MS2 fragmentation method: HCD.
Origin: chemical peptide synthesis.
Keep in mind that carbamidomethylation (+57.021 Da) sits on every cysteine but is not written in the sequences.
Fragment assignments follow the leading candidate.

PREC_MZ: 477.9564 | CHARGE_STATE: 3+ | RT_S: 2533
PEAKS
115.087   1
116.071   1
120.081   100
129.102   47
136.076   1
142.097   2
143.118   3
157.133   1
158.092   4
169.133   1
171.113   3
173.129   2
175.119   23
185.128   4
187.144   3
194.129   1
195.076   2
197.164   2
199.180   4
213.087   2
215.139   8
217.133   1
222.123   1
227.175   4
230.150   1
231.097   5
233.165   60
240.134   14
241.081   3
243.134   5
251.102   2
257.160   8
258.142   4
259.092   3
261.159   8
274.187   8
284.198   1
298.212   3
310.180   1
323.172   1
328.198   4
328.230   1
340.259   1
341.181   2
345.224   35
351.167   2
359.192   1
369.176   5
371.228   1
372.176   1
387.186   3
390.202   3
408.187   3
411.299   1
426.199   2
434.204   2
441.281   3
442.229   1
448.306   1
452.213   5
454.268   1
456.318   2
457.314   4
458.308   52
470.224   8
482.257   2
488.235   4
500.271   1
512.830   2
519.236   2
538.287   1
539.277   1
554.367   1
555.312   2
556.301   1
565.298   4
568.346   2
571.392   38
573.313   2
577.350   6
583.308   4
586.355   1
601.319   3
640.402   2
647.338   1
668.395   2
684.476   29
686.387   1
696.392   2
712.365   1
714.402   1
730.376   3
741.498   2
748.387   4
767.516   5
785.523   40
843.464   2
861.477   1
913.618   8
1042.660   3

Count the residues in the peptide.
The peptide has 12 residues.

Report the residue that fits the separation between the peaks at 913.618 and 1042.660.
The gap equals 129.042 and corresponds to glutamate (E), which has a residue mass of 129.043.

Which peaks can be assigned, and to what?
120.081	imm. F
233.165	a2
458.308	y4
785.523	y7
571.392	y5
345.224	y3
684.476	y6
175.119	y1
261.159	b2
215.139	int. TL
913.618	y8
257.160	y2-NH3
274.187	y2
577.350	y10-H2O++
231.097	int. EE-CO
369.176	int. EEK-H2O
767.516	y7-H2O
243.134	int. IE
457.314	y8++
328.198	y3-NH3
185.128	int. LA
227.175	int. LL
199.180	int. LL-CO
488.235	int. EEKT
748.387	b6
158.092	y1-NH3
187.144	int. TL-CO
1042.660	y9
241.081	int. EE-H2O
171.113	int. AV
259.092	int. EE
441.281	y4-NH3
143.118	int. AV-CO
387.186	int. EEK
298.212	int. LLA
390.202	b3
730.376	b6-H2O
341.181	int. EKT-H2O
512.830	y9-H2O++
456.318	int. KTLL
843.464	b7-H2O
448.306	y8-H2O++
372.176	int. IEE
359.192	int. EKT
586.355	y10++
500.271	int. IEEK
554.367	y5-NH3
157.133	int. LA-CO
647.338	b5
284.198	int. LAV
230.150	int. KT
411.299	int. LLLA
340.259	int. LLL
861.477	b7

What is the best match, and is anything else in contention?
#1 FIEEKTLLLAVR 99%

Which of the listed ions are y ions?
y1, y2, y3, y4, y5, y6, y7, y8, y9 and y10.